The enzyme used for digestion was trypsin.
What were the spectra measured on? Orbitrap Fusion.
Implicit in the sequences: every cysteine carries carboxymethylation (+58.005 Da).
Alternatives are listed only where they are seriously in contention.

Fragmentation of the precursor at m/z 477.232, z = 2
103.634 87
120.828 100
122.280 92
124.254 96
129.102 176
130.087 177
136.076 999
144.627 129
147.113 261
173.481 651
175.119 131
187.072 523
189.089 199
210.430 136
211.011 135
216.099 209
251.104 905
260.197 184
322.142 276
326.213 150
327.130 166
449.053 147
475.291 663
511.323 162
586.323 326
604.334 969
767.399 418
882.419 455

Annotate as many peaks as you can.
129.102	y_1-H2O
130.087	y_1-NH3
136.076	immonium Y
147.113	y_1
187.072	b_2
216.099	int. SQ
260.197	y_2
322.142	a_3
475.291	y_4
586.323	y_5-H2O
604.334	y_5
767.399	y_6
882.419	y_7

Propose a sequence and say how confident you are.
ADYESQIK
Reliability: confident

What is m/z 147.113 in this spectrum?
m/z 147.113: y_1, the last residue (K), charge 1+.

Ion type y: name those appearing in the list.
y1, y2, y4, y5, y6 and y7.